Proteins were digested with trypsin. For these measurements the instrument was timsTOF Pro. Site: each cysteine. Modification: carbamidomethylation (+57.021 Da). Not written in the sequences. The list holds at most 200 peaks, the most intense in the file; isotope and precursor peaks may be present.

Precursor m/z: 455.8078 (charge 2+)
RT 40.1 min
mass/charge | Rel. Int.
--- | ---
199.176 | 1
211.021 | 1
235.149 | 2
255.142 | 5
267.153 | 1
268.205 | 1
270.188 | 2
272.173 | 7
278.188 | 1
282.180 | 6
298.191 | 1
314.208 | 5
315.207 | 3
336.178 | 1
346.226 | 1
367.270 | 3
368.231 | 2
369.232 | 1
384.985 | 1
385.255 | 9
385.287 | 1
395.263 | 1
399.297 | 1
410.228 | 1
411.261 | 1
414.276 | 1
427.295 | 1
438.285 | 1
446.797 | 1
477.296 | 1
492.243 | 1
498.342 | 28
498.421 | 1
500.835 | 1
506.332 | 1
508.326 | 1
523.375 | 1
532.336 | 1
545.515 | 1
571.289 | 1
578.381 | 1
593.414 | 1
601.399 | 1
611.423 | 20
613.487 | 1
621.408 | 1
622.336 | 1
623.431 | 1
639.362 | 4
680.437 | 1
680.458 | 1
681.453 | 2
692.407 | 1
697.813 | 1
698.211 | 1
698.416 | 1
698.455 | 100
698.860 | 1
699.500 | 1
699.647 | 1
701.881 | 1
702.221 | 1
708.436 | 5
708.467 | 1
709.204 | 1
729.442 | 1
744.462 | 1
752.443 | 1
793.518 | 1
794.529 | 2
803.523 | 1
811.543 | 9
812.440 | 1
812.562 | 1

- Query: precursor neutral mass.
  Mass (neutral) 909.601 Da, computed as (m/z − 1.00728) × 2.

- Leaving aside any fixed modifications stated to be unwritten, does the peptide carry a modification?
  No modifications to list.

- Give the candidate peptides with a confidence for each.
  VLSLLIPR (0.99)

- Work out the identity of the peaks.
  y2-NH3 (255.14), y2 (272.17), b3-H2O (282.18), int(LSL) (314.21), y3-NH3 (368.23), y3-NH3 13C (369.23), y3 (385.26), b4-H2O (395.26), int(LSLL) (427.30), parent-H2O++ (446.80), y4 (498.34), y5 (611.42), y6-H2O (680.44), y6 (698.46), y7-H2O (793.52), y7 (811.54)